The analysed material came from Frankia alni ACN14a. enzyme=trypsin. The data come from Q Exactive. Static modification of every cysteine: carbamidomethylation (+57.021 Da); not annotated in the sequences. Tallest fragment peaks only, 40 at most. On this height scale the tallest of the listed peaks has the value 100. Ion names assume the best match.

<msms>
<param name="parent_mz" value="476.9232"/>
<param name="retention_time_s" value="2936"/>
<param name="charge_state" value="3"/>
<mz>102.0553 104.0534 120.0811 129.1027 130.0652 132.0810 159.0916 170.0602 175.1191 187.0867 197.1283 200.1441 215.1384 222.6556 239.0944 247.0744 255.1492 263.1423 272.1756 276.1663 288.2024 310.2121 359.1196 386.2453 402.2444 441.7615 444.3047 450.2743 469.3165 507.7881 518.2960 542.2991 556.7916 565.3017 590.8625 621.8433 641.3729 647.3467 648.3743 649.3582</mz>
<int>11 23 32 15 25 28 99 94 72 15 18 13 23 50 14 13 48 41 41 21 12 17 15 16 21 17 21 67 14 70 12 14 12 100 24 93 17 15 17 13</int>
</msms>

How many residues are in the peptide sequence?
11 residues in total.

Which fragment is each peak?
565.3017 [y9^2], 159.0916 [imm(W)], 621.8433 [y10^2], 175.1191 [y1], 507.7881 [y8^2], 450.2743 [y7^2], 222.6556 [y3^2], 272.1756 [a2], 444.3047 [y3], 441.7615 [y7-NH3^2], 641.3729 [y5-NH3], 386.2453 [y6^2], 359.1196 [internal DDQ], 542.2991 [y4-NH3], 556.7916 [y9-NH3^2]

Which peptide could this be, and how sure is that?
WLDDQLVDLRR (99%)

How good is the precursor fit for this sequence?
Theoretical m/z = 476.9246, thus error = -3.0 ppm.

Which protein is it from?
Alpha,alpha-trehalose-phosphate synthase [UDP-forming] 1 (Trehalose-6-phosphate synthase) (UDP-glucose-glucosephosphate glucosyltransferase) (FRAAL2283, Q0RNF6), residues 491 to 501.